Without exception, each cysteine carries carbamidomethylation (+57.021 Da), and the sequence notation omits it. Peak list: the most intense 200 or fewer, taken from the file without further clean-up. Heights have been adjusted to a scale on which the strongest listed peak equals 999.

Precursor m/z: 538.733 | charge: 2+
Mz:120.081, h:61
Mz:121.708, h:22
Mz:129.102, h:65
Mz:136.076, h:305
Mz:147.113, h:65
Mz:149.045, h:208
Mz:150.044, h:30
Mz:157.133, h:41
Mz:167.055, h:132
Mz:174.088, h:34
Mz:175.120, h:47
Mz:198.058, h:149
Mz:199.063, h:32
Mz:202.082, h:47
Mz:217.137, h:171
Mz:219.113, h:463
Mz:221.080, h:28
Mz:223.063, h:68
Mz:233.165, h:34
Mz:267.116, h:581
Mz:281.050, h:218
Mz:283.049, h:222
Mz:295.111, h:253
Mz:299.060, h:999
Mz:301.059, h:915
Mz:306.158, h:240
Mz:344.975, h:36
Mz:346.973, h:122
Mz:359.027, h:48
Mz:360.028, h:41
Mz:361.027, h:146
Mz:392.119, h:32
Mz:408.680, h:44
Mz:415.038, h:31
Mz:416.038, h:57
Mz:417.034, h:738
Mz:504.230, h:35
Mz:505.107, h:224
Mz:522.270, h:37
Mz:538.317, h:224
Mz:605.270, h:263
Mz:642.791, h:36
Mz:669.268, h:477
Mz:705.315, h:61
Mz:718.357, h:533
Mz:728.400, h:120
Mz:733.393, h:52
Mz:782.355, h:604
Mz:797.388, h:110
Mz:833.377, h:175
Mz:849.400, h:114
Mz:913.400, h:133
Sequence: YMITM[Oxidation]DMR
How sure: 0.95
Other contenders: nothing close
Formula: C44H73N11O14S3
Share of listed intensity explained: 36%
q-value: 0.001
Precursor neutral mass: 1075.451 Da
Fragment ions: y6 at 782.355; a2 at 267.116; y6-CH4SO at 718.357; y5 at 669.268; Imm-Y at 136.076; y5-CH4SO at 605.270; b2 at 295.111; y2 at 306.158; y7 at 913.400; y7-CH4SO at 849.400; y1 at 175.120

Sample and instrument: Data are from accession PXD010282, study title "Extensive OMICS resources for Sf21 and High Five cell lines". Species in the dataset: Spodoptera frugiperda and Trichoplusia ni. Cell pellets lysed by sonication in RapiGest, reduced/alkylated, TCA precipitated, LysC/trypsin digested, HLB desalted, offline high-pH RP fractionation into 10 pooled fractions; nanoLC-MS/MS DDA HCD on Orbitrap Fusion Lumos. Experimental condition: strain: High Five; material: cells; extract: tryptic peptides, high pH reversed-phase prefractionated; method: MaxQuant Andromeda peak list, HCD FTMS. The proteins underwent trypsin digestion. Processing: isotope clusters collapsed and converted to charge 1; other peaks left as measured.